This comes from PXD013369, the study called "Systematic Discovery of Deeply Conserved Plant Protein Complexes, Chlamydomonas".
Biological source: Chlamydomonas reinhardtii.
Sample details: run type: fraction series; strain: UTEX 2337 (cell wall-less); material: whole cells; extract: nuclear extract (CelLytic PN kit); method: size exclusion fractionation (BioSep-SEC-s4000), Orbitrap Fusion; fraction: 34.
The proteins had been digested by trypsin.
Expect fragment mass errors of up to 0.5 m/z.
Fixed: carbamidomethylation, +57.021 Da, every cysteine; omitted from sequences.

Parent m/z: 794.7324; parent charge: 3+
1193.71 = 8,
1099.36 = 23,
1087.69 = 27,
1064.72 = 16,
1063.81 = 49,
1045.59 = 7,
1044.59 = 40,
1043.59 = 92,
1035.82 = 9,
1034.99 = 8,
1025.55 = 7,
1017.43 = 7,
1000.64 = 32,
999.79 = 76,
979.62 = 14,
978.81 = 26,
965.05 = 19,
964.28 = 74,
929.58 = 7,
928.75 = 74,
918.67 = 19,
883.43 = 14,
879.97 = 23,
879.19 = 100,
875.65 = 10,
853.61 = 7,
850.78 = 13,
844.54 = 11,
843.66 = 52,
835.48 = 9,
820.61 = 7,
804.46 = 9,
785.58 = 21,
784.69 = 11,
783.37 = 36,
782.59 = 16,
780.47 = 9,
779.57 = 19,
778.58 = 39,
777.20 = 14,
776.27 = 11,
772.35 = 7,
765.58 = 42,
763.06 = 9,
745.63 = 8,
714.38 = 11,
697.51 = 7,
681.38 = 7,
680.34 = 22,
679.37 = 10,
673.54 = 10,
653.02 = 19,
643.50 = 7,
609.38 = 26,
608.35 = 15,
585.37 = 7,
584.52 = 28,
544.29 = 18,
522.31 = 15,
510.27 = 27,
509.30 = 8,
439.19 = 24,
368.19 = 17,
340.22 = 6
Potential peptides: {"QGAGAAAVAVGPSSSKPAAGGQTEAGGK": "very high"}
Mods: none; Precursor mass error: -7.6 ppm; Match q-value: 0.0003; Protein: SAM-dependent MTase RsmB/NOP-type domain-containing protein (CHLRE_06g273413v5, A0A2K3DNJ8); Location: 810-837; Species: Chlamydomonas reinhardtii; Precursor neutral mass: 2381.175 Da
Interpreted peaks: b5-NH3 at 368.19 | b6-NH3 at 439.19 | b7-H2O at 509.30 | b7-NH3 at 510.27 | y12²⁺ at 522.31 | y6-H2O at 544.29 | b8-H2O at 608.35 | b8-NH3 at 609.38 | y15²⁺ at 673.54 | b9-H2O at 679.37 | b9-NH3 at 680.34 | b9-NH3 13C at 681.38 | b9 at 697.51 | b18-H2O²⁺ at 745.63 | y17²⁺ at 765.58 | y9 at 804.46 | b11-H2O at 835.48 | y19²⁺ at 843.66 | b11 at 853.61 | y10 at 875.65 | y20²⁺ at 879.19 | y21²⁺ at 928.75 | y22²⁺ at 964.28 | y23²⁺ at 999.79 | y12-H2O at 1025.55 | y24²⁺ at 1034.99 | y12 at 1043.59 | y12 13C at 1044.59 | y25²⁺ at 1063.81 | y26²⁺ at 1099.36